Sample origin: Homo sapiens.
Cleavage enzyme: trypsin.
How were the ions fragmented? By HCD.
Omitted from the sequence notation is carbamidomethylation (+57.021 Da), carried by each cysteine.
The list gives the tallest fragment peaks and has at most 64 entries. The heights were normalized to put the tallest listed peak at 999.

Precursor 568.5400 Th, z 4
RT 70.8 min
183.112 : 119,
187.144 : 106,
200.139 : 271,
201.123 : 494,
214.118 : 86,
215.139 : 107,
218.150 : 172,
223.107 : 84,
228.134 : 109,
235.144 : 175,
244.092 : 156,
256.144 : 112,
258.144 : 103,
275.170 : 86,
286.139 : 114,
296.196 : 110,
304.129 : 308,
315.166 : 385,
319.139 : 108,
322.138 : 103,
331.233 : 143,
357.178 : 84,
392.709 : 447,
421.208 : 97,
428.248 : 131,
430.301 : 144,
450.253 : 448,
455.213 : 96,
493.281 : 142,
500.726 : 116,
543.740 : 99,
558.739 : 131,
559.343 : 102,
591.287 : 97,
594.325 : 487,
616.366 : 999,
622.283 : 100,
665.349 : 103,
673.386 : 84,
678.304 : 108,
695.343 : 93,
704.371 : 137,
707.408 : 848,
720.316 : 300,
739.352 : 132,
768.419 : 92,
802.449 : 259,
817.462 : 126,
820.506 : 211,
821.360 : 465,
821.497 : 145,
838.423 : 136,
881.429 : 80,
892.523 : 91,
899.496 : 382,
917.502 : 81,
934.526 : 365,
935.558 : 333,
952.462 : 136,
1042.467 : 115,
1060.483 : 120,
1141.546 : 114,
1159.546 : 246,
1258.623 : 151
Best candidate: ASYVAWGHSTVVNPWGEVLAK 0.90
Precursor mass error: -7.7 ppm
Intensity explained: 38%
Backbone bonds with an ion: 12 of 20
Species: Homo sapiens
Precursor neutral mass: 2270.131 Da
Order not shown by the fragments: A1-Y3, A5-T10, A20-K21
Annotation: y2 = 218.150, y3 = 331.233, y4 = 430.301, y5 = 559.343, y6 = 616.366, y7 = 802.449, y8 = 899.496, y8^2+ = 450.253, b3 = 322.138, b4 = 421.208, b10 = 1060.483, b11 = 1159.546, b12 = 1258.623, y2-H2O = 200.139, y2-NH3 = 201.123, b3-H2O = 304.129, b10-H2O = 1042.467, b11-H2O = 1141.546, internal-GEV = 286.139